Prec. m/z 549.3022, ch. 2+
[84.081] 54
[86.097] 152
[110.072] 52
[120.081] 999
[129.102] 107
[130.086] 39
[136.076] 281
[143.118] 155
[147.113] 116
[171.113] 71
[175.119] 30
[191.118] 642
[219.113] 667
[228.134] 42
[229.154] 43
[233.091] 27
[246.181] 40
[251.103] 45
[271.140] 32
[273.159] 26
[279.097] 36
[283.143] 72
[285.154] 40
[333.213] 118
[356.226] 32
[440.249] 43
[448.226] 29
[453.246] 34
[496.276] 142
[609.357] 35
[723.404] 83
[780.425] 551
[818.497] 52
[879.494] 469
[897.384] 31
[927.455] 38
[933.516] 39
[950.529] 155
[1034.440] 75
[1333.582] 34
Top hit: FAVGNIYSVK
Confidence in the match: confident
Close rivals: none found
Modified residues: none; Elemental formula: C52H80N12O14; Bonds covered: 9 of 9; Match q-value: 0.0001
Ion assignments:
immonium F 120.081
b2 219.113
a2 191.118
y7 780.425
y8 879.494
immonium Y 136.076
y9 950.529
AV-CO internal 143.118
immonium L/I 86.097
y4 496.276
y3 333.213
y1 147.113
y1-H2O 129.102
y6 723.404
AV internal 171.113
immonium K-NH3 84.081
YS internal 251.103
y2-NH3 229.154
y8^2 440.249
NI internal 228.134
GNI internal 285.154
y2 246.181
y1-NH3 130.086
y5 609.357
VGN internal 271.140
YS-H2O internal 233.091

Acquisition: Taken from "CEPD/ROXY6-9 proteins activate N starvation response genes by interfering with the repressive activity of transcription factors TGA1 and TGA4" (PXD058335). Taxonomy: Arabidopsis thaliana. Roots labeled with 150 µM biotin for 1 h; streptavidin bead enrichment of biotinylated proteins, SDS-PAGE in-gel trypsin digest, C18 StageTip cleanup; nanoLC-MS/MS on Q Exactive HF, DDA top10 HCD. Recorded for this sample: strain: Col-0; material: root; treatment: biotin 150 µM, 1 h; extract: streptavidin pull-down of biotinylated proteins. Digestion was done with trypsin. The mass spectrometer was Q Exactive HF. Fragment peaks have been charge-reduced to 1+ wherever their charge could be determined.